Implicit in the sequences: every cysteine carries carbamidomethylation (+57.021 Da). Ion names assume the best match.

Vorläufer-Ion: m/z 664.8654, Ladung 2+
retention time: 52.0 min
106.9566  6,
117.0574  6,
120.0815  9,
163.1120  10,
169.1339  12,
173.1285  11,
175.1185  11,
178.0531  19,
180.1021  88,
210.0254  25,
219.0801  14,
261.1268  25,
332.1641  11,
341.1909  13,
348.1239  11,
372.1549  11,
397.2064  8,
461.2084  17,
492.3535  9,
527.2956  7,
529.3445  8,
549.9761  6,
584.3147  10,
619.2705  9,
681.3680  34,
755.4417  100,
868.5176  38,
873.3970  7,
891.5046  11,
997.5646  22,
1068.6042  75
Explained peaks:
- y1+ +R, 175.1185
- y4+ +LLQ, 529.3445
- y6+ +PE, 755.4417
- y7+ +L, 868.5176
- y8+ +E, 997.5646
- y9+ +A, 1068.6042
- b2+ +LM[+15.9949], 261.1268
- b3+ +A, 332.1641
- b4+ +E, 461.2084
- b4-CH4SO+, 397.2064
- internal M[+15.9949]A, 219.0801
- internal M[+15.9949]AE, 348.1239
Top hit: LM[+15.9949]AELPELLQR
Match confidence: confident, 99%
Molecular formula: C58H101N15O18S
Calculated mass: 1327.7170 Da
Matched intensity: 53%
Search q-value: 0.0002
Measured neutral mass: 1327.716 Da
Probably mixed in: ADANIPTAFSDPLPGPSAPR (3+), giving y5+ 527.2956, y6+ 584.3147, y7+ 681.3680, y9+ 891.5046

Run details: Protease for the digest: trypsin. Acquired on Q Exactive with HCD.